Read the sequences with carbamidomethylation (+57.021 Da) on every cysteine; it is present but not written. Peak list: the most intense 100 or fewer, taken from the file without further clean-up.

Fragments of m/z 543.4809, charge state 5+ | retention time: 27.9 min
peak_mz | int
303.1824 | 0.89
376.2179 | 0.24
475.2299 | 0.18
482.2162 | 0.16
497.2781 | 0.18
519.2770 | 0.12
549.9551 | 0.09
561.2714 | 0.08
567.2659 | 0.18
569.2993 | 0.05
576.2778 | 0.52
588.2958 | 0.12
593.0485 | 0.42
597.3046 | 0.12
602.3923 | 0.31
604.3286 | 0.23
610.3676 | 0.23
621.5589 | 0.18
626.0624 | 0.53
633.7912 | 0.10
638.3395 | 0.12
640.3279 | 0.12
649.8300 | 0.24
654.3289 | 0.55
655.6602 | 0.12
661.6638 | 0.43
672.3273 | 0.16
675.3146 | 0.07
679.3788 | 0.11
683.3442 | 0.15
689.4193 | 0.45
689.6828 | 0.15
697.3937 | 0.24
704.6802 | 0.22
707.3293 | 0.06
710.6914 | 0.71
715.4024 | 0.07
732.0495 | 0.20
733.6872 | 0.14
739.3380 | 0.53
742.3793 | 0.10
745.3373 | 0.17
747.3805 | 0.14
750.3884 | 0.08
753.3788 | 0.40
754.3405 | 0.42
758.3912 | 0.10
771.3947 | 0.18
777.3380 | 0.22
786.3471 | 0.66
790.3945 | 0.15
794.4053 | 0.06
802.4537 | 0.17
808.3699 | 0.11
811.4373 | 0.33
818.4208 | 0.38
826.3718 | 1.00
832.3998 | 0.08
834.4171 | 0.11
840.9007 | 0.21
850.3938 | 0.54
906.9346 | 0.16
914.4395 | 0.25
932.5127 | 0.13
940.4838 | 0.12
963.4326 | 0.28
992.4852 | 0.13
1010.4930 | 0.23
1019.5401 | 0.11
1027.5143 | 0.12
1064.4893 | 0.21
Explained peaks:
| m/z | ion |
|---|---|
| 303.1824 | y2 |
| 475.2299 | y4 |
| 576.2778 | y5 |
| 739.3380 | y6 |
| 826.3718 | y7 |
| 963.4326 | y8 |
| 482.2162 | y8 2+ |
| 1064.4893 | y9 |
| 633.7912 | y11 2+ |
| 786.3471 | y14 2+ |
| 850.3938 | y15 2+ |
| 567.2659 | y15 3+ |
| 906.9346 | y16 2+ |
| 661.6638 | y18 3+ |
| 710.6914 | y19 3+ |
| 753.3788 | y20 3+ |
| 834.4171 | y22 3+ |
| 808.3699 | y7-H2O |
| 777.3380 | y14-H2O 2+ |
| 771.3947 | b7-NH3 |
| 715.4024 | b13-H2O 2+ |
Proposed peptide: VLDQKFGIIKGTM[Oxidation]TTTHSYTGDQR - 99%
Modifications: oxidation on M13
Elemental formula: C117H189N33O39S
Monoisotopic mass: 2712.3541 Da
Precursor error: +5.2 ppm
Bonds covered: 15 of 23
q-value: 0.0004
Probable second peptide in the scan: KPPSSISNESLLASAK, 3+, precursor 543.64. Ions: b5 497.2781, y6 602.3923, y7 689.4193, b7 697.3937, b8 811.4373, y9 932.5127, b9 940.4838, y10 1019.5401, b10 1027.5143

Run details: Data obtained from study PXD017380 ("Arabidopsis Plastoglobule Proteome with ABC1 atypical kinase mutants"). Origin (species): Arabidopsis thaliana. Sample details: strain: Col-0; time: 2.5 weeks growth; medium: soil, 16 hour photoperiod. The proteins were cleaved with trypsin. The mass spectrometer used for acquisition was Q Exactive.